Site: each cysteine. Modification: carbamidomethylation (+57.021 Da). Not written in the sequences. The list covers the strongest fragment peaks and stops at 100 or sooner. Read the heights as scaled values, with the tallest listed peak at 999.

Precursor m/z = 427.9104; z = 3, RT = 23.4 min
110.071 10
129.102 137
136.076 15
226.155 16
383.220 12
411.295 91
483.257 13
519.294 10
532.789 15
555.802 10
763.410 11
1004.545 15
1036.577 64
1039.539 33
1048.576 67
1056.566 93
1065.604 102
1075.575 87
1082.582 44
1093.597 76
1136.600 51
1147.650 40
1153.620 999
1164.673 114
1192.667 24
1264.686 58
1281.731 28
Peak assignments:
y7: 763.410
y9 +HR: 1056.566
y10 +P: 1153.620
b2 +KP: 226.155
b9: 1093.597
b10 +V: 1192.667
y9-NH3: 1039.539
y10-NH3: 1136.600
a9: 1065.604
a10: 1164.673
Imm-H: 110.071
Imm-Y: 136.076
Possible sequences:
- KPHRYRPGTVA [99%]
PTMs: none
Theoretical neutral mass: 1280.7102 Da
Precursor mass error: -0.6 ppm
Intensity explained: 69%
Cleavages seen: 5 of 10
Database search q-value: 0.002
Stretches of unproven order: H3-R4, Y5-T9

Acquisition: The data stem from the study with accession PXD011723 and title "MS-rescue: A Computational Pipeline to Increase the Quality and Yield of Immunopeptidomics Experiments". Source organism: Homo sapiens. The peptides went into the measurement without being digested by a protease. Acquisition instrument: Orbitrap Fusion Lumos.